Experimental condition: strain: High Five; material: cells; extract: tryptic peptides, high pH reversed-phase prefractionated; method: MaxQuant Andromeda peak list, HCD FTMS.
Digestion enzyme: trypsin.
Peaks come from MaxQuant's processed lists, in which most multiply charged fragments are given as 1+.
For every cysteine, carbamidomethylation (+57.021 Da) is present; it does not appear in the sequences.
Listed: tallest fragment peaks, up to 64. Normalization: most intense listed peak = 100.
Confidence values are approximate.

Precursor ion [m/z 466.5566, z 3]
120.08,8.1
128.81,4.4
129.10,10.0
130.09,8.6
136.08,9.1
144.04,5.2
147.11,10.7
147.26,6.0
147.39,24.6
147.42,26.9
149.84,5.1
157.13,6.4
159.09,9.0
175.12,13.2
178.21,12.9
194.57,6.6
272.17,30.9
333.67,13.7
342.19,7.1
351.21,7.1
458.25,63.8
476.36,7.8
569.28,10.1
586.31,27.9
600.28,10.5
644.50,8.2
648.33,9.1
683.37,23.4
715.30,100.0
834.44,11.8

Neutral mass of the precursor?
Mass (neutral) 1396.648 Da, computed as (m/z − 1.00728) × 3.

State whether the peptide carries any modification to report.
None to report.

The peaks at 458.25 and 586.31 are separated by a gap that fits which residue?
The step is 128.06; glutamine (Q) has residue mass 128.06 and matches it.

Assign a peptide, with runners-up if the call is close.
GSRPSDDPQWPR
ID confidence: 99%

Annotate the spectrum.
y1 (175.12), y2 (272.17), y3 (458.25), y4 (586.31), y5 (683.37), y5++ (342.19), b6 (600.28), b7 (715.30), y4-NH3 (569.28), y5-NH3++ (333.67), imm. W (159.09)

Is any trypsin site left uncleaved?
No, none.

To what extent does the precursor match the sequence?
By calculation the m/z is 466.5567, which means an error of -0.3 ppm.

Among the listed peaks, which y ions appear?
y1, y2, y3, y4 and y5.

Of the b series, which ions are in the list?
b6 and b7.